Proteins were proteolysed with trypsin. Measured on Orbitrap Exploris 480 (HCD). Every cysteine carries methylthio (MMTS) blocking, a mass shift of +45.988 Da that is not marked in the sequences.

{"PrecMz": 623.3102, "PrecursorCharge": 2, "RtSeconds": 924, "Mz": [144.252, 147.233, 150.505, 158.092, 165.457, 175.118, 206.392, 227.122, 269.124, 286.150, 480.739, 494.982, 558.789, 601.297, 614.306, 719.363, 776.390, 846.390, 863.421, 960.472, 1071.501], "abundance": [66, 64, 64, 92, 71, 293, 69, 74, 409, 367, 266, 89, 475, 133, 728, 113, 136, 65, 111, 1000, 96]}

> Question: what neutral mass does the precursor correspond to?
1244.606 Da, obtained as 2 × (m/z − 1.00728).

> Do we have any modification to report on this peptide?
No, there is none to report.

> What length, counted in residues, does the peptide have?
The peptide has 12 residues.

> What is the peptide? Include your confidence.
  ERPSGPSTSTAR	99%

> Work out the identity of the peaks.
158.092 = y1-NH3, 175.118 = y1, 269.124 = b2-NH3, 286.150 = b2, 480.739 = y10^2, 558.789 = y11^2, 614.306 = prec-H2O^2, 719.363 = y7, 776.390 = y8, 846.390 = y9-NH3, 863.421 = y9, 960.472 = y10, 1071.501 = b11

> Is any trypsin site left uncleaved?
The peptide contains none.

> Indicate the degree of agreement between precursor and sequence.
Calc. m/z 623.3127, error -4.1 ppm.

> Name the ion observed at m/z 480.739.
You are looking at y10^2 at m/z 480.739, which corresponds to the last 10 residues (PSGPSTSTAR), charge 2+.

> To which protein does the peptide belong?
Casein kinase II subunit beta (AXG93_1817s1030, A0A176VJX7), residues 55 to 66.